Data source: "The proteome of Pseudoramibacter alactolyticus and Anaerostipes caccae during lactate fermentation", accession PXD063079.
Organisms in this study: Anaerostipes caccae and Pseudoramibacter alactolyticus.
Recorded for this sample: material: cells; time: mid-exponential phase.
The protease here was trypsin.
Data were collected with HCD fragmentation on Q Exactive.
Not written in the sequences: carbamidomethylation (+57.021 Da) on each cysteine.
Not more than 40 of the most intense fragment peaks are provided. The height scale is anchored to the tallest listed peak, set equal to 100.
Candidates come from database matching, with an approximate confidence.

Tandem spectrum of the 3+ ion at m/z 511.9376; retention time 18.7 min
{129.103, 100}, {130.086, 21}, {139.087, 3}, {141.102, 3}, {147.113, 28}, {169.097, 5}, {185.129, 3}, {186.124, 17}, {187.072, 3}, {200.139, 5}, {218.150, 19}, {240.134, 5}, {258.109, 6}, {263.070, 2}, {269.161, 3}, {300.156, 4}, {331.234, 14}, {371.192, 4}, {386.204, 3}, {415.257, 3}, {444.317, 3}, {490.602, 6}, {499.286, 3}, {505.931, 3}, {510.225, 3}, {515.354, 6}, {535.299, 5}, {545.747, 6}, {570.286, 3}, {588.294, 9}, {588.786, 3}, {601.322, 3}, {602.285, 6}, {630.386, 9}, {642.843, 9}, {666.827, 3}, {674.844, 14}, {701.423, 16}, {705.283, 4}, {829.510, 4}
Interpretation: GKM[Oxidation]DQEKADAILAK 0.99
Modified residues: oxidation on M3
Calculated monoisotopic mass: 1532.7868 Da
Error: +2.7 ppm
Order not fixed by the main ion series: G1-K2, D4-E6
Peak identities:
{129.103, 100} y1-18, {130.086, 21} y1-17, {139.087, 3} unassigned, {141.102, 3} unassigned, {147.113, 28} y1, {169.097, 5} b2-17, {185.129, 3} int AI, {186.124, 17} b2, {187.072, 3} int AD, {200.139, 5} y2-18, {218.150, 19} y2, {240.134, 5} unassigned, {258.109, 6} int QE, {263.070, 2} int M[Oxidation]D, {269.161, 3} b3-64, {300.156, 4} int DAI, {331.234, 14} y3, {371.192, 4} int ADAI, {386.204, 3} int QEK, {415.257, 3} y8^2, {444.317, 3} y4, {490.602, 6} p-64^3, {499.286, 3} unassigned, {505.931, 3} p-18^3, {510.225, 3} b9^2, {515.354, 6} y5, {535.299, 5} y10-17^2, {545.747, 6} b10^2, {570.286, 3} unassigned, {588.294, 9} unassigned, {588.786, 3} unassigned, {601.322, 3} y11^2, {602.285, 6} b11^2, {630.386, 9} y6, {642.843, 9} y12-64^2, {666.827, 3} unassigned, {674.844, 14} y12^2, {701.423, 16} y7, {705.283, 4} b6, {829.510, 4} y8